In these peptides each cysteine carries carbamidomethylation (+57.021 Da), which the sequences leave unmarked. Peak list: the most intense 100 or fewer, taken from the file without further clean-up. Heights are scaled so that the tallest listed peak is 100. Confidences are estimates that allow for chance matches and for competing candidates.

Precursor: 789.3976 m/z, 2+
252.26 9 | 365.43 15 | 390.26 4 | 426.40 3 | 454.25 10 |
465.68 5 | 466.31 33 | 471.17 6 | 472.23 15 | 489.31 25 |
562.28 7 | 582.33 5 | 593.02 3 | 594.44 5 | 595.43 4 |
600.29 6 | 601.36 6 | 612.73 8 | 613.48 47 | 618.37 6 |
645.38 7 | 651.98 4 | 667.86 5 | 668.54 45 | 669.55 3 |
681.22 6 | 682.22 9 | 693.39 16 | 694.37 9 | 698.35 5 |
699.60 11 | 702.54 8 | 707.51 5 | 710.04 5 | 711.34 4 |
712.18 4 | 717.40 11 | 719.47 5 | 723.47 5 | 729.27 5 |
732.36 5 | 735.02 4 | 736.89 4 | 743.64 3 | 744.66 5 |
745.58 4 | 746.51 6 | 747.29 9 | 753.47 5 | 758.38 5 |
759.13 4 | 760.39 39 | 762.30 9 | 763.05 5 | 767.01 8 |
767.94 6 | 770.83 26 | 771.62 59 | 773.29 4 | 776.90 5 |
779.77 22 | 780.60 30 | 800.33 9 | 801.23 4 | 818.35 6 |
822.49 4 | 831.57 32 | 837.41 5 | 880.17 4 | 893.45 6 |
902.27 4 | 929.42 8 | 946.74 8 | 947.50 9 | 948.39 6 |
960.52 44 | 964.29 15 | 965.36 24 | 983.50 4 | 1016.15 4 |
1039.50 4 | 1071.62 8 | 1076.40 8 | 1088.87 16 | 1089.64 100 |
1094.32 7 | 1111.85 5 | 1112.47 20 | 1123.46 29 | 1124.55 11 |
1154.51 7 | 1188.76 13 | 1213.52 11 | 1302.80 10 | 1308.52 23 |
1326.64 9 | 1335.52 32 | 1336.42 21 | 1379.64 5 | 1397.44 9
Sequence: SSTNVEEAFFTLAR[Label:13C(6)]
Probability: 0.99
Modified residues: a heavy SILAC label on R14
Chemical formula: C63[13C]6H106N18O24
Explained intensity: 47%
Backbone bonds with an ion: 11 of 13
Species: Mus musculus
Measured neutral mass: 1576.781 Da
Interpreted peaks: y2 +AR[Label:13C(6)] at 252.26 | y3 +L at 365.43 | y4 +T at 466.31 | y5 +F at 613.48 | y6 +F at 760.39 | y7 +A at 831.57 | y8 +E at 960.52 | y9 +E at 1089.64 | y10 +V at 1188.76 | y11 +N at 1302.80 | y12++ +T at 702.54 | b4 at 390.26 | b5 +V at 489.31 | b6 +E at 618.37 | b7 +E at 747.29 | b8 +A at 818.35 | b9 +F at 965.36 | b10 +F at 1112.47 | b11 +T at 1213.52 | b12 +L at 1326.64 | y9-H2O at 1071.62 | b5-H2O at 471.17 | b5-NH3 at 472.23 | b6-H2O at 600.29 | b7-H2O at 729.27 | b8-H2O at 800.33 | b9-H2O at 947.50 | b13-H2O at 1379.64 | precursor-H2O++ at 780.60 | b8-H2O M+1 at 801.23

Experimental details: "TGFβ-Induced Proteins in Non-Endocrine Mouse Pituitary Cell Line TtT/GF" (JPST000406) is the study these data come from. Biological source: Mus musculus. Conditions of this sample: strain: TtT/GF; material: cultured cells; silac mix: vehicle (light) and SB431542 TGFβ receptor I inhibitor (heavy); fraction: fraction 4. For digestion, trypsin was used. Spectra from LTQ Orbitrap. The fragment scans are low resolution (about ±0.5 m/z).